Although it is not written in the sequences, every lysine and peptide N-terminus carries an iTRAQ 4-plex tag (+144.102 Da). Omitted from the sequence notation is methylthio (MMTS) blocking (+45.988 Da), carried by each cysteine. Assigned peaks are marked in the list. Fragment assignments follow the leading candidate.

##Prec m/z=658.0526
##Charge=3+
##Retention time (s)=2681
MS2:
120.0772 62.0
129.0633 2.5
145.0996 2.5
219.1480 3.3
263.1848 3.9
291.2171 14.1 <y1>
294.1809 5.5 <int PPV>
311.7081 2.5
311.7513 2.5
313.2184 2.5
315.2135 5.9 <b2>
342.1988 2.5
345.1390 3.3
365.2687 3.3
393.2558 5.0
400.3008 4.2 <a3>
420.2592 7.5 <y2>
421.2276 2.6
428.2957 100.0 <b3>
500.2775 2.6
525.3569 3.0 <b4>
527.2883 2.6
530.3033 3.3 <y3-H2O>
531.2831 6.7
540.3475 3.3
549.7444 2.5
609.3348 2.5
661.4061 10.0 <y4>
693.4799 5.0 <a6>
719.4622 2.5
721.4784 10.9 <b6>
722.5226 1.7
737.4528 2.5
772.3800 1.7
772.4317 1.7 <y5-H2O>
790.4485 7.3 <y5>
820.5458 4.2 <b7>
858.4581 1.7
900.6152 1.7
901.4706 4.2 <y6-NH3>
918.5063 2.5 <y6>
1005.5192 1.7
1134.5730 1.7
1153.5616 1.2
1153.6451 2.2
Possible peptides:
1. GLLPPVVFSQELQEK, 99%
Modifications: only the fixed ones | Theoretical neutral mass: 1971.1284 Da | Precursor mass error: +3.8 ppm | Intensity explained: 58% | Backbone bonds with an ion: 10 of 14 | Measured neutral mass: 1971.136 Da | Stretches of unproven order: G1-L2, P5-V6, F8-S9, L12-Q13

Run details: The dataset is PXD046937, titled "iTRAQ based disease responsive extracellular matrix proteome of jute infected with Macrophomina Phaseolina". The sample derives from Corchorus olitorius. Proteins were subjected to digestion with trypsin. Instrument for these spectra: TripleTOF 6600.